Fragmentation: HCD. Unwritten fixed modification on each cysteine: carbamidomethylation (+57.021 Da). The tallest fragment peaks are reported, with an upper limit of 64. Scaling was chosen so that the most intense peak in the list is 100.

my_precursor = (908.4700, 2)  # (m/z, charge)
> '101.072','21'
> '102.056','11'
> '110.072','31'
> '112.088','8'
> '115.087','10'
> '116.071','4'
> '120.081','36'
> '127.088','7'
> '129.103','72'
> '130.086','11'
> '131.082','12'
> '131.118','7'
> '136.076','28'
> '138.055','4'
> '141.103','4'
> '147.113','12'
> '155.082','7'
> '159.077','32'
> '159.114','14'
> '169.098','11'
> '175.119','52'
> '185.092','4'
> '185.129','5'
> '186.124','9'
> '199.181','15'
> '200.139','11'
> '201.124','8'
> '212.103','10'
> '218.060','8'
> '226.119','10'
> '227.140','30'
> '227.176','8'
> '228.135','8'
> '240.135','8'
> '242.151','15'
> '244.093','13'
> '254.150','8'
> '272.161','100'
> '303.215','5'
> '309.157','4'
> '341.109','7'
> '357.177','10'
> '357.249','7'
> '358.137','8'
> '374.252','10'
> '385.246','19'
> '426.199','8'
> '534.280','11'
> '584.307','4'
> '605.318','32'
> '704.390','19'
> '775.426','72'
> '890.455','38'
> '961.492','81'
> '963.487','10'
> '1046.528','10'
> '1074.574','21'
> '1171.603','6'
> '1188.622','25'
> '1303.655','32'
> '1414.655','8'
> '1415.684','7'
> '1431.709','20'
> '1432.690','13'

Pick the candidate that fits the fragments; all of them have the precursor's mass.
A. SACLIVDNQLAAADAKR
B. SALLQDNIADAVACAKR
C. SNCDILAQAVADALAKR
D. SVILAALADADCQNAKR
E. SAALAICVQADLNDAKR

B, peptide SALLQDNIADAVACAKR. Matches (b and y ions) = 4 for A, 16 for B, 3 for C, 3 for D and 4 for E.

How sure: very high
Ions assigned: 101.072 = imm. Q, 112.088 = imm. R-NH3, 131.082 = a2, 159.077 = b2, 175.119 = y1, 185.129 = internal-AL, 199.181 = internal-LL-CO, 200.139 = internal-AK, 227.176 = internal-LL, 228.135 = internal-NI, 242.151 = internal-LQ, 244.093 = internal-QD, 254.150 = b3-H2O, 272.161 = b3, 303.215 = y2, 357.177 = internal-LQD, 357.249 = a4, 358.137 = internal-QDN, 374.252 = y3, 385.246 = b4, 534.280 = y4, 605.318 = y5, 704.390 = y6, 775.426 = y7, 890.455 = y8, 961.492 = y9, 1074.574 = y10, 1188.622 = y11, 1303.655 = y12, 1431.709 = y13